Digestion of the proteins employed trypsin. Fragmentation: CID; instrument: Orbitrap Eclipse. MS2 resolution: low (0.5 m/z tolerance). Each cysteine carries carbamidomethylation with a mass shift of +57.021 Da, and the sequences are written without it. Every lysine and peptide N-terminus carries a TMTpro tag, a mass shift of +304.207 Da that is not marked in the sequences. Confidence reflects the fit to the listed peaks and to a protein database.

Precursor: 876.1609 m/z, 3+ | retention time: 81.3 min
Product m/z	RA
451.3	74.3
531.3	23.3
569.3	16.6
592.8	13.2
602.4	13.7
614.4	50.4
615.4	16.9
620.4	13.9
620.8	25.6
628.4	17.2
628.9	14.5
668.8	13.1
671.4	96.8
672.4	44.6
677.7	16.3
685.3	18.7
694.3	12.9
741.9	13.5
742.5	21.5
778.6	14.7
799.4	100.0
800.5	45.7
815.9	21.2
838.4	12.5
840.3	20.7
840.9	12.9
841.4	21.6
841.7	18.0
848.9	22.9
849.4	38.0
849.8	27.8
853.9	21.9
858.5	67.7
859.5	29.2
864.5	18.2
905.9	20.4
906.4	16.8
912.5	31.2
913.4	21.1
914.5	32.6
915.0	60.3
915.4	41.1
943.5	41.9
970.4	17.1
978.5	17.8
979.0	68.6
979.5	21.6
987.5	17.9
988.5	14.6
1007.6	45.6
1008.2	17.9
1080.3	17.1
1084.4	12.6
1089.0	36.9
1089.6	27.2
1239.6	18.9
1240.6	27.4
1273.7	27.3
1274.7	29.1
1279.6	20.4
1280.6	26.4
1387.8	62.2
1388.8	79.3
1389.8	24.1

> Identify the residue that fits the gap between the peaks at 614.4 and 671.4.
With a residue mass of 57.0, glycine (G) matches the gap of 57.0.

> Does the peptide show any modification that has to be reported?
Negative.

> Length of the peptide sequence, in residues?
20 amino acid residues.

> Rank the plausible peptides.
1. LIGASLQNTANPTELGAGYK | 99%

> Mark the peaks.
451.3 is y(1)+ | 531.3 is b(2)+ | 614.4 is y(2)+ | 615.4 is y(2)+ isotope | 620.4 is y(9)++ | 628.4 is b(10)-H2O++ | 671.4 is y(3)+ | 672.4 is y(3)+ isotope | 694.3 is b(11)++ | 742.5 is y(4)+ | 799.4 is y(5)+ | 800.5 is y(5)+ isotope | 912.5 is y(6)+ | 913.4 is y(6)+ isotope | 915.0 is b(15)++ | 943.5 is b(16)++ | 979.0 is b(17)++ | 987.5 is b(7)+ | 1089.0 is b(19)++ | 1239.6 is y(9)+ | 1273.7 is b(10)+ | 1387.8 is b(11)+

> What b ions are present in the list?
b2, b7, b10, b11, b15, b16, b17 and b19.

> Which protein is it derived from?
Acetylornithine deacetylase/Succinyl-diaminopimelate desuccinylase-related deacylase (KY5_1509c, A0A291Q4V6), residues 285 to 304.

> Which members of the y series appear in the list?
y1, y2, y3, y4, y5, y6 and y9.